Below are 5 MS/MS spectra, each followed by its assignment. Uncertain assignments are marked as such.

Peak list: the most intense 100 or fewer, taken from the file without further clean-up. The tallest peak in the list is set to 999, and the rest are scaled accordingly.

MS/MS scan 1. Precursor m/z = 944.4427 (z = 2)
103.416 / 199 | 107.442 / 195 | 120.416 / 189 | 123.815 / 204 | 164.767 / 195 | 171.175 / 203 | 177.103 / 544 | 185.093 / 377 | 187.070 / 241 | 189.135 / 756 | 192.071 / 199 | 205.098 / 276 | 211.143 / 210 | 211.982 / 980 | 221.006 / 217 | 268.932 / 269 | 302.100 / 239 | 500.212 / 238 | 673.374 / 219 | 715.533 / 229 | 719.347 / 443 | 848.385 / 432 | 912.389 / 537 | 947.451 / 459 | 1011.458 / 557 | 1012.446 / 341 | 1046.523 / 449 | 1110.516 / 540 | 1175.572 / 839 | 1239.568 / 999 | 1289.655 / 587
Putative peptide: GFTTELEVVEGM(ox)QFDR(me)
Confidence in the match: very low
Matched peaks: a2 177.103, y1 189.135, b2 205.098, y6-CH4SO 719.347, y7-CH4SO 848.385, y7 912.389, y8 1011.458, y9-CH4SO 1046.523, y9 1110.516, y10-CH4SO 1175.572, y10 1239.568

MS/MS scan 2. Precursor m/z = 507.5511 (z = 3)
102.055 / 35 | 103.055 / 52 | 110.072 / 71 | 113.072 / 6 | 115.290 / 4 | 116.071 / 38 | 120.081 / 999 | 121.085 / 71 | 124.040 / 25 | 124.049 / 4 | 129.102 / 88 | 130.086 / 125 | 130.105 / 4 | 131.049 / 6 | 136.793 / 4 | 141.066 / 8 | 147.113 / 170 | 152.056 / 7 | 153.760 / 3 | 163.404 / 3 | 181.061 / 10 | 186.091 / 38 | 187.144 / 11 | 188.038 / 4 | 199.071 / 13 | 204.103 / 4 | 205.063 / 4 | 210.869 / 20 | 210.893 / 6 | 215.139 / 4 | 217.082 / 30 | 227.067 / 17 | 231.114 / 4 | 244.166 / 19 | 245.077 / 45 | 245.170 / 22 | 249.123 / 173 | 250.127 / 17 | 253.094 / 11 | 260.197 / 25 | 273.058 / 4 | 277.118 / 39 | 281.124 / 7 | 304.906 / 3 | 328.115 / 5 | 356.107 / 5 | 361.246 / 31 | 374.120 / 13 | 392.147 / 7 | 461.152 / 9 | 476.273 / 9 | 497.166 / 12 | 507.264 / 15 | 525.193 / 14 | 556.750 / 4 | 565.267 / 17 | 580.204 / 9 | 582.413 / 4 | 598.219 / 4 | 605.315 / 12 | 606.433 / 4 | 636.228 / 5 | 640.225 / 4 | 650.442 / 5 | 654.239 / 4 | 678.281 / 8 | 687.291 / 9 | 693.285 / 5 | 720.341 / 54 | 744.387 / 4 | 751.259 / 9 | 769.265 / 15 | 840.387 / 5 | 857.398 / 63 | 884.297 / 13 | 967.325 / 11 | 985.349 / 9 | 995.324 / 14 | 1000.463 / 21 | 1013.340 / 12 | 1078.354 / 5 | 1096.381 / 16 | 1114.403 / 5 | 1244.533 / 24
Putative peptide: FEDEE(me)HDEDTIK
Confidence in the match: medium
Runners-up: FEDE(me)EHDEDTIK (very low); FED(me)EEHDEDTIK (very low)
The site of the modification is ambiguous.
Protein match: Polyribonucleotide nucleotidyltransferase (pnp, P50849)
Species: Bacillus subtilis
Matched peaks (first sequence): imm E 102.055, imm H 110.072, imm F 120.081, imm F 13C 121.085, y1-H2O 129.102, y1-NH3 130.086, y1-H2O 13C 130.105, y1 147.113, int(TI-CO) 187.144, int(DT-H2O) 199.071, int(TI) 215.139, int(DT) 217.082, int(ED-H2O) 227.067, int(ED) 245.077, a2 249.123, a2 13C 250.127, int(HD) 253.094, y2 260.197, b2 277.118, int(E(me)H) 281.124, int(EDE-H2O) 356.107, y3 361.246, int(EDE) 374.120, b3 392.147, int(DEDT) 461.152, y4 476.273, int(HDED) 497.166, int(DEE(me)H) 525.193, y5 605.315, y11-H2O++ 678.281, y11++ 687.291, y6 720.341, y7 857.398, y8 1000.463, y10 1244.533

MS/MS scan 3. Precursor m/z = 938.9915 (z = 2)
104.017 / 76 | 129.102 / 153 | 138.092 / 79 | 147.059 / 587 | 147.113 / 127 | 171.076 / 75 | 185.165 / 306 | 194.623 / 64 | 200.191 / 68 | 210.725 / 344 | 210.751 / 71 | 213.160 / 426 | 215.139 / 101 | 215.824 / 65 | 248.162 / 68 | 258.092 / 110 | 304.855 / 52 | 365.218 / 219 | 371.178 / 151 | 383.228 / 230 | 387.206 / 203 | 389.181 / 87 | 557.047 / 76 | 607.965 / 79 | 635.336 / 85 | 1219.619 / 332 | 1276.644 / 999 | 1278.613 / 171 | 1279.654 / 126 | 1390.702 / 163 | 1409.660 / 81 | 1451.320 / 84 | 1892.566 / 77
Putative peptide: IVC[+71.0371]TIGPASESIE[+14.0157]MLTK
Confidence in the match: very low
Matched peaks: y1-H2O 129.102, y1 147.113, a2 185.165, b2 213.160, int(TI) 215.139, y2 248.162, b3 387.206, y5 635.336, y11 1219.619, y12 1276.644

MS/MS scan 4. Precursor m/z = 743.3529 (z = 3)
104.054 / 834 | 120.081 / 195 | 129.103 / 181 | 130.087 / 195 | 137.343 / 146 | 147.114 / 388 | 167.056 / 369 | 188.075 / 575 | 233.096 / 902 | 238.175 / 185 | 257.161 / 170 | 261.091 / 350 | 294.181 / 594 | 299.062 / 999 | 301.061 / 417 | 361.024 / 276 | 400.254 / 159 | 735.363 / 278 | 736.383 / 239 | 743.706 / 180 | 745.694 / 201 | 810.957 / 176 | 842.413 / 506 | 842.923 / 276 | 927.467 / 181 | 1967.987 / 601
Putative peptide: MENGIVDLPATLAEALEEFK and a calcium ion in place of two protons (+37.947 Da), position not fixed by the fragments
Confidence in the match: low
Matched peaks: imm M 104.054, imm F 120.081, y1-H2O 129.103, y1-NH3 130.087, y1 147.114, a2 233.096, b2 261.091, y2 294.181, y13++ 735.363, y6 736.383, y15++ 842.413, y17++ 927.467, y18 1967.987

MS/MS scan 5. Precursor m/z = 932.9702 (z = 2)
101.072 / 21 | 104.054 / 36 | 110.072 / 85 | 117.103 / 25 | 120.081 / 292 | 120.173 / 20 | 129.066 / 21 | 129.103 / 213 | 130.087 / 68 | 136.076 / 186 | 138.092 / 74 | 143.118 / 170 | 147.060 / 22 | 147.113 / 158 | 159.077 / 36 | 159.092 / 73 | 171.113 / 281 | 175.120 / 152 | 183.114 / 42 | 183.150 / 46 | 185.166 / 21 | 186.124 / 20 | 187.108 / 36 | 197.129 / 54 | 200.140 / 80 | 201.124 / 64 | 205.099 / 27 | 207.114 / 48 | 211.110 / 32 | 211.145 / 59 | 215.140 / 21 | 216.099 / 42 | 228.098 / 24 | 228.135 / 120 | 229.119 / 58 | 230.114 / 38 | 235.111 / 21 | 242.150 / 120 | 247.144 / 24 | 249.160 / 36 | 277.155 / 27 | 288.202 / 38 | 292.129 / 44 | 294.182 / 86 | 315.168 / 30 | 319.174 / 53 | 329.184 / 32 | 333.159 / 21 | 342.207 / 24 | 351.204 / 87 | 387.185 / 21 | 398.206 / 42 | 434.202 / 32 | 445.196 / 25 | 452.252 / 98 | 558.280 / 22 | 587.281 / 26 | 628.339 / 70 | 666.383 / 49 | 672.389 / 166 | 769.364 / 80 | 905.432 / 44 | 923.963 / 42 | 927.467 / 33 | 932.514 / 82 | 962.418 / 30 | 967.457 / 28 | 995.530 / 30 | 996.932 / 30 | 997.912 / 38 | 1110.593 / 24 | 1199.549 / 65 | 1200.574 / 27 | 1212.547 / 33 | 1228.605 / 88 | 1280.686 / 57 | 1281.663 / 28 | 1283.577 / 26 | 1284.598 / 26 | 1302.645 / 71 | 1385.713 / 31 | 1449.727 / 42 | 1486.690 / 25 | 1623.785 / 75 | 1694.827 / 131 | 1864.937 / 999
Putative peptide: AVASSFGLDTIDTLTGFK with a sodium ion in place of a proton (+21.982 Da); the site is not settled
Confidence in the match: fairly high
Protein match: Phosphoglucomutase (pgcA, P18159)
Species: Bacillus subtilis
Matched peaks: imm F 120.081, y1-H2O 129.103, y1-NH3 130.087, a2 143.118, y1 147.113, b2 171.113, b3 242.150, y2-NH3 277.155, int(SFG) 292.129, y2 294.182, b4 329.184, y3 351.204, b5-H2O 398.206, y4 452.252, y6 666.383, precursor-H2O++ 923.963, b12 1199.549, y11-NH3 1228.605, y13 1449.727, y15 1623.785, y16 1694.827, precursor 1864.937

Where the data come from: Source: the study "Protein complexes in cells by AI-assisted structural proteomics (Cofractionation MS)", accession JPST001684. The sample originates from Bacillus subtilis subsp. subtilis str. 168. Peptides were generated by digestion with trypsin. Note that the instrument was Q Exactive.